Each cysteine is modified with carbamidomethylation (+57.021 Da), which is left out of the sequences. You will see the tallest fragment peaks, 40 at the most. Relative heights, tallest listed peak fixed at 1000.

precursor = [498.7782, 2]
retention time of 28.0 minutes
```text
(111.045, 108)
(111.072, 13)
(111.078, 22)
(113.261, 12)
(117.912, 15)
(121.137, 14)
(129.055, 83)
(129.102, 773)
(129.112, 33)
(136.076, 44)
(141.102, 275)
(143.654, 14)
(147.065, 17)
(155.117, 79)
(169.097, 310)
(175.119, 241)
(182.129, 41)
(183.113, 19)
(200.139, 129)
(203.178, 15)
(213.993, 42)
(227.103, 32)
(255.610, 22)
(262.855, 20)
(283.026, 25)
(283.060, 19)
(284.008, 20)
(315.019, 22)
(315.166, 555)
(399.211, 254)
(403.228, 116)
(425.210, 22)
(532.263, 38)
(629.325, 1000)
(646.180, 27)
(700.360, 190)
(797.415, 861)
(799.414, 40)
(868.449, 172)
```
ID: KAPAPELDR
Posterior probability: 99%
Protein match: UPF0193 protein EVG1 (C22orf23, Q9BZE7); Measured neutral mass: 995.542 Da; Order not fixed by the main ion series: P5-E6, L7-D8
Marked peaks:
m/z 175.119: y1+
m/z 403.228: y3+
m/z 629.325: y5+
m/z 315.166: y5++
m/z 700.360: y6+
m/z 797.415: y7+
m/z 399.211: y7++
m/z 868.449: y8+
m/z 200.139: b2+
m/z 182.129: b2-H2O+
m/z 183.113: b2-NH3+
m/z 141.102: internal AP-CO
m/z 169.097: internal AP
m/z 227.103: internal PE
m/z 129.112: immonium R

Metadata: Organism(s): Homo sapiens. Fragmentation by HCD.